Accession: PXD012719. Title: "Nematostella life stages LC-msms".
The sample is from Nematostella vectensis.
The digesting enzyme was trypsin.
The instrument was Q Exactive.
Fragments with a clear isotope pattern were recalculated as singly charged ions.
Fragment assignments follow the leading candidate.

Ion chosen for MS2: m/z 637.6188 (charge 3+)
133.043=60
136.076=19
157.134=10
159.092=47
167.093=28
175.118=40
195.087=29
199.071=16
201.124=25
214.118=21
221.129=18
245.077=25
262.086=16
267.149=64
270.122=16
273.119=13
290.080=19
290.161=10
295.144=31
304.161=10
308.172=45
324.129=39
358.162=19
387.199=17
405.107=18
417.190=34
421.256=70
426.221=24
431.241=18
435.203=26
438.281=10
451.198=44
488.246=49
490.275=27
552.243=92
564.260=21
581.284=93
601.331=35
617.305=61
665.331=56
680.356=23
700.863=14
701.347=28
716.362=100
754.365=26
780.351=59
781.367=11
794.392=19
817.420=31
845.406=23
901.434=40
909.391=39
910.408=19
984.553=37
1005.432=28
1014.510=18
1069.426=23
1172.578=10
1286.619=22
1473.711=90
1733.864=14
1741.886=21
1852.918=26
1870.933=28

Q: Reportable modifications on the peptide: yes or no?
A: Yes; carbamidomethylation on C7 and oxidation on M12.

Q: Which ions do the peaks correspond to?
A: imm C(cam) = 133.04, imm W = 159.09, y1 = 175.12, a2 = 267.15, b2 = 295.14, y2 = 304.16, internal-EDL = 358.16, y3-CH4SO = 387.20, internal-C[Carbamidomethyl]ED = 405.11, internal-FWT-H2O = 417.19, internal-FWT = 435.20, y3 = 451.20, y4-CH4SO = 488.25, y4 = 552.24, b4-H2O = 564.26, y5-CH4SO = 601.33, y5 = 665.33, y6 = 780.35, y7 = 909.39, y8-CH4SO = 1005.43, y8 = 1069.43

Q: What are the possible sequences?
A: FFWTFLC[Carbamidomethyl]EDLTM[Oxidation]ER
Chance of being right: 99%

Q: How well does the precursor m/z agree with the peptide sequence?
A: Referenced to the computed m/z of 637.6199, the error is -1.7 ppm.

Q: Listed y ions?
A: y1, y2, y3, y4, y5, y6, y7 and y8.